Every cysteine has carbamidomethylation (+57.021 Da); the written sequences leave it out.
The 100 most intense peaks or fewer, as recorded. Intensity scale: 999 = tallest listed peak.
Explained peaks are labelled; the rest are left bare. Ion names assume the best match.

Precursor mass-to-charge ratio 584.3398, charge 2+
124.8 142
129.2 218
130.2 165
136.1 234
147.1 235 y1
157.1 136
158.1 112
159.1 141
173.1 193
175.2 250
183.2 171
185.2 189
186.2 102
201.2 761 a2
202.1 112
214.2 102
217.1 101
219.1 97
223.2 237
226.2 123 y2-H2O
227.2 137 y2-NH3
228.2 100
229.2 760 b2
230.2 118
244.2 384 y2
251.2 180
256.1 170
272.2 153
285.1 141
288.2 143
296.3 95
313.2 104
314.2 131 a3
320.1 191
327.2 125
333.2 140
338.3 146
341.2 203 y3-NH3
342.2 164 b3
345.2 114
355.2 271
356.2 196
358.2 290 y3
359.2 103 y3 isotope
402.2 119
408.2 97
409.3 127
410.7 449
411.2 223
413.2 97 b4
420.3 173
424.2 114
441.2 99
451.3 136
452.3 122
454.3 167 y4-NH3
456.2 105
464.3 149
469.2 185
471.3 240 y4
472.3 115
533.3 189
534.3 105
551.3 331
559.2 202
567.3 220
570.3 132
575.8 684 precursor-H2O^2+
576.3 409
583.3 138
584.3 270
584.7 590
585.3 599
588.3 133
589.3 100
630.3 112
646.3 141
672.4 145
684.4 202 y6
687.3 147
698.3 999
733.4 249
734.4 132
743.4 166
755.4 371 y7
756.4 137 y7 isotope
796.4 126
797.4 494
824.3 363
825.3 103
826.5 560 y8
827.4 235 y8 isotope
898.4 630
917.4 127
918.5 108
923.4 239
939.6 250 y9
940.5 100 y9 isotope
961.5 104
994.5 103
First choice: VEIAANVINPK (confident, 99%)
Chemical formula: C52H90N14O16; Monoisotopic mass: 1166.6659 Da; Matched intensity: 29%; Taxon: Trichodesmium erythraeum; Order not fixed by the main ion series: V1-E2, N6-V7

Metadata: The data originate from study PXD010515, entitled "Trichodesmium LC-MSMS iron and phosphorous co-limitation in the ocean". The sample was obtained from Trichodesmium erythraeum IMS101. Proteins extracted, embedded in polyacrylamide tube gel, reduced, alkylated, trypsin digested, peptides extracted; label-free LC-MS/MS on Orbitrap Fusion. Experimental condition: strain: IMS101. Proteins were subjected to digestion with trypsin. For these measurements the instrument was Orbitrap Fusion. Fragment tolerance: 0.5 m/z.